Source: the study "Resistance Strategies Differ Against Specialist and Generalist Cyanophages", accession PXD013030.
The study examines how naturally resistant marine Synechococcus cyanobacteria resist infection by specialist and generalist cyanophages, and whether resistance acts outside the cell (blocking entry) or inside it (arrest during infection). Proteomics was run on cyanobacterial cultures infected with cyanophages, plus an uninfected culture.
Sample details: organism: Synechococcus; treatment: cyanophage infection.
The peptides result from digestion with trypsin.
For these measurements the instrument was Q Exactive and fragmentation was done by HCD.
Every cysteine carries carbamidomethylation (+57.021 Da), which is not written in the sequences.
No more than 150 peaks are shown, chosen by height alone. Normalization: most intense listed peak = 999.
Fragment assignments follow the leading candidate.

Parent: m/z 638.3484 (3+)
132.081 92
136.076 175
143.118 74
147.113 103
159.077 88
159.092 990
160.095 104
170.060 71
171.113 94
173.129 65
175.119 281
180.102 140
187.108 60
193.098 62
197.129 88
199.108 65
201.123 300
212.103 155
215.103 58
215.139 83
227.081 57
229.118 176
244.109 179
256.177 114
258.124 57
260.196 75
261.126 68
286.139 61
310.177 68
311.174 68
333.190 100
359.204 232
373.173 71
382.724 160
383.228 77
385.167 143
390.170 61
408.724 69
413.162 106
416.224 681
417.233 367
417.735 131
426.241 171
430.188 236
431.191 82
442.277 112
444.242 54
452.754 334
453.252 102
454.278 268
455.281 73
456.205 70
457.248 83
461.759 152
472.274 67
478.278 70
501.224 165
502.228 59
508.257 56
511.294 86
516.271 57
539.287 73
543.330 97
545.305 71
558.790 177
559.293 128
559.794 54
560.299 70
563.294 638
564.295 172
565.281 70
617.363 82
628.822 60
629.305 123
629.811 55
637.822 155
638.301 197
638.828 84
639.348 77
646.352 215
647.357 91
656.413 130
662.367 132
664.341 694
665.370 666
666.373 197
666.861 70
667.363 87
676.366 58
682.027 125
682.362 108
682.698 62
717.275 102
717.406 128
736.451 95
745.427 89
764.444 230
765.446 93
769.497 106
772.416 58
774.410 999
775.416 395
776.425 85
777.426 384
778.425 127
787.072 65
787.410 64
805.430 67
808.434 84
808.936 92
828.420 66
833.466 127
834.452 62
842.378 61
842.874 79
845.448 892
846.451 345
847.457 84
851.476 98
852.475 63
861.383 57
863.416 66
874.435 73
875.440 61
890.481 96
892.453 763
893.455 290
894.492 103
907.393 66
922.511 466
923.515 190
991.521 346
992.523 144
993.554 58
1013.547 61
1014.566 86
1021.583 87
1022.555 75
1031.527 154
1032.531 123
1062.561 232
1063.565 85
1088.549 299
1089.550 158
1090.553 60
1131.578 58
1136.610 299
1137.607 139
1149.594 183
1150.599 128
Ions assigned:
- 175.119: y1 +R
- 359.204: y3 +PS
- 416.224: y4 +G
- 563.294: y5 +F
- 664.341: y6 +T
- 777.426: y7 +L
- 892.453: y8 +D
- 991.521: y9 +V
- 1062.561: y10 +A
- 1149.594: y11 +S
- 256.177: b2 +RV
- 454.278: b4 +PT
- 665.370: b6 +PN
- 333.190: b6^2+
- 764.444: b7 +V
- 382.724: b7^2+
- 851.476: b8 +S
- 426.241: b8^2+
- 922.511: b9 +A
- 461.759: b9^2+
- 1021.583: b10 +V
- 511.294: b10^2+
- 1136.610: b11 +D
- 874.435: y8-18
- 1131.578: y11-18
- 833.466: b8-18
- 834.452: b8-17
- 417.233: b8-18^2+
- 452.754: b9-18^2+
- 666.861: b13-18^2+
- 667.363: b13-17^2+
- 736.451: a7
- 143.118: int(AV-28)
- 159.077: int(SA)
- 171.113: int(AV)
- 187.108: int(VS)
- 197.129: int(VP)
- 199.108: int(PT)
- 201.123: int(DL-28)
- 212.103: int(PN)
- 215.103: int(VD)
- 215.139: int(LT)
- 229.118: int(DL)
- 286.139: int(AVD)
- 311.174: int(PNV)
- 373.173: int(SAVD)
- 383.228: b7^2+ 13C
- 417.735: b8-18^2+ 13C
- 453.252: b9-18^2+ 13C
- 455.281: b4 13C
- 564.295: y5 13C
- 666.373: b6 13C
- 765.446: b7 13C
- 778.425: y7 13C
- 852.475: b8 13C
- 875.440: y8-18 13C
- 893.455: y8 13C
- 923.515: b9 13C
- 992.523: y9 13C
- 1063.565: y10 13C
- 1137.607: b11 13C
- 1150.599: y11 13C
Proposed peptide: RVPTPNVSAVDLTFGPSR
Conf.: almost certain
Mods: none
Elemental formula: C84H137N25O26
Error: +3.5 ppm
Share of listed intensity explained: 51%
Bonds covered: 13 of 17
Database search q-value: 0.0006